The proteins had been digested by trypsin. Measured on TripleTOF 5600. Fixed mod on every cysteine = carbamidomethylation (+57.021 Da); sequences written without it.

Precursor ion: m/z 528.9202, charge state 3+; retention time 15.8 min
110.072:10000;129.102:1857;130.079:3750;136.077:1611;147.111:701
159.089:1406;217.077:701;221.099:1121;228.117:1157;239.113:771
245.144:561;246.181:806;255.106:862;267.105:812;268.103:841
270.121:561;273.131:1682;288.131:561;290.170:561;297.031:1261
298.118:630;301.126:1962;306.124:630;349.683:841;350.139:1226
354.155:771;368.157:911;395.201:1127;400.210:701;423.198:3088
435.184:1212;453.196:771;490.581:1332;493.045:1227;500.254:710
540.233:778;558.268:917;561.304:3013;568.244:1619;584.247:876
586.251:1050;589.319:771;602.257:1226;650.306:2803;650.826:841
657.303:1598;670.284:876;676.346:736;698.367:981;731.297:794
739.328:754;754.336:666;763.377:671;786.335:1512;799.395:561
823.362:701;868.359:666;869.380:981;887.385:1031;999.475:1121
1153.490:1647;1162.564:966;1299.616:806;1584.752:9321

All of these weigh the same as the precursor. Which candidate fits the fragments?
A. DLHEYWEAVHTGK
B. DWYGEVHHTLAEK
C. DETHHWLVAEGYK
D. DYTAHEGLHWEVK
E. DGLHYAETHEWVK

E, DGLHYAETHEWVK.

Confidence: 99%
Matched peaks: imm. H at 110.072; y1-H2O at 129.102; imm. Y at 136.077; y1 at 147.111; imm. W at 159.089; internal-TH at 239.113; y2 at 246.181; y5^2+ at 349.683; internal-ETH at 368.157; a4 at 395.201; y6^2+ at 400.210; b4 at 423.198; y8^2+ at 500.254; a5 at 558.268; y4 at 561.304; b5-H2O at 568.244; b5 at 586.251; y10^2+ at 650.306; b6 at 657.303; b11^2+ at 670.284; y5 at 698.367; b7 at 786.335; y6 at 799.395; b8-H2O at 869.380; b8 at 887.385; y8 at 999.475; b10 at 1153.490; y9 at 1162.564; y10 at 1299.616; prec at 1584.752